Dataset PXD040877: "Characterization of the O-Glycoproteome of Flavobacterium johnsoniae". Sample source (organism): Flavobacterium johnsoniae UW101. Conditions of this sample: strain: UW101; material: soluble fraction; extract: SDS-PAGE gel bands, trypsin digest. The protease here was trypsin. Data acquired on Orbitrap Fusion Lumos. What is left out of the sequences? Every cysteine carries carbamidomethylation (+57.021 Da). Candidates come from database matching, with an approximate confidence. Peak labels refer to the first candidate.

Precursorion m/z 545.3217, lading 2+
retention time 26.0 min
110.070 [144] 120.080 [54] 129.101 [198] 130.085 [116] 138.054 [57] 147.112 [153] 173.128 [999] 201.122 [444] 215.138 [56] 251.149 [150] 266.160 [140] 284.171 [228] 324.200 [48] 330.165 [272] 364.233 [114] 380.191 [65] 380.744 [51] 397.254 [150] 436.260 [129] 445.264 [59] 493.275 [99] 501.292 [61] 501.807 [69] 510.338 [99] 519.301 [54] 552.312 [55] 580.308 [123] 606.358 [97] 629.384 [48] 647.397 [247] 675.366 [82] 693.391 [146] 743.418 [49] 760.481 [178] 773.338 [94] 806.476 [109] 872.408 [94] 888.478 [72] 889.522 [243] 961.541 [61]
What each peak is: 110.070 Imm-H; 129.101 y1-H2O; 130.085 y1-NH3; 147.112 y1; 173.128 a2; 201.122 b2; 251.149 int(IH); 266.160 y2-H2O; 284.171 y2; 324.200 y5++; 330.165 b3; 364.233 int(IHI); 380.191 int(EIH); 380.744 y6++; 397.254 y3; 436.260 y7-H2O++; 445.264 y7++; 493.275 int(LEIH); 501.292 int(HILH); 501.807 y8++; 510.338 y4; 552.312 a5; 580.308 b5; 647.397 y5; 693.391 b6; 760.481 y6; 806.476 b7; 889.522 y7
Possible sequences: {"SLEIHILHK": "confident"}
Mods: none | Elemental formula: C50H84N14O13 | Calculated mass: 1088.6342 Da | Explained intensity: 86% | Bonds covered: 8 of 8 | Protein match: Diacylglycerol kinase, catalytic region (Fjoh_1862, A5FIS1) | Position in protein: 274-282